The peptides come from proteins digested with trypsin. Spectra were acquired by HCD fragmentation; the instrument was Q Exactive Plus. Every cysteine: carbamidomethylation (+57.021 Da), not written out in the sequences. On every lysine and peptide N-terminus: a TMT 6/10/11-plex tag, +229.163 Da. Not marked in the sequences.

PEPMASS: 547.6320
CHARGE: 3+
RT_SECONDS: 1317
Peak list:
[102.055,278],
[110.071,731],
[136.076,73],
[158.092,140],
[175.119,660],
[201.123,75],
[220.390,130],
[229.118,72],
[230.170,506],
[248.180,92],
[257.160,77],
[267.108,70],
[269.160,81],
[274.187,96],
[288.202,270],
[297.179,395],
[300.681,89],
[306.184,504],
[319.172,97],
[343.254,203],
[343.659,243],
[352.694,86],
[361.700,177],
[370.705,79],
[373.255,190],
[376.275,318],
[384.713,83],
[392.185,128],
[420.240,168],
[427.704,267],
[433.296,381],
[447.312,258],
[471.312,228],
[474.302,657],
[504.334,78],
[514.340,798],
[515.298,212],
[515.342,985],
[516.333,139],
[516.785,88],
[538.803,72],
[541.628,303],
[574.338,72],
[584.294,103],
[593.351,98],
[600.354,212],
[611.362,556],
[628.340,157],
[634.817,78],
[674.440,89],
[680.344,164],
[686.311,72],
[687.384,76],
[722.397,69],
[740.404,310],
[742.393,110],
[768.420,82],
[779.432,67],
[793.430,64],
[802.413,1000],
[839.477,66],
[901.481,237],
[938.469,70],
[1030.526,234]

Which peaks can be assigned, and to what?
m/z 102.055: imm(E)
m/z 110.071: imm(H)
m/z 158.092: y1-17
m/z 175.119: y1
m/z 201.123: TV internal
m/z 229.118: VE internal
m/z 230.170: intact tag
m/z 257.160: y2-17
m/z 267.108: EH internal
m/z 274.187: y2
m/z 297.179: y5-18^2+
m/z 306.184: y5^2+
m/z 343.254: b1
m/z 361.700: y6-18^2+
m/z 370.705: y6^2+
m/z 373.255: y3
m/z 420.240: y7^2+
m/z 471.312: b2
m/z 474.302: y4
m/z 541.628: precursor-18^3+
m/z 584.294: b8^2+
m/z 593.351: y5-18
m/z 600.354: b3
m/z 611.362: y5
m/z 634.817: b9^2+
m/z 687.384: b4
m/z 722.397: y6-18
m/z 740.404: y6
m/z 802.413: b5
m/z 839.477: y7
m/z 901.481: b6
m/z 1030.526: b7

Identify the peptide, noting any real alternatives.
IQESDVEHTVVR
P(correct): 0.99
Other possibilities: none close

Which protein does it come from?
Insulinase family protein (E8L03_07705, A0ABX6NDZ7), residues 28 to 39; it is shared, with other genes numbering 1.

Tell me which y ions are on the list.
y1, y2, y3, y4, y5, y6 and y7.

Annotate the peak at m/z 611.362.
Peak m/z 611.362 -> y5: the last 5 residues (HTVVR), charge 1+.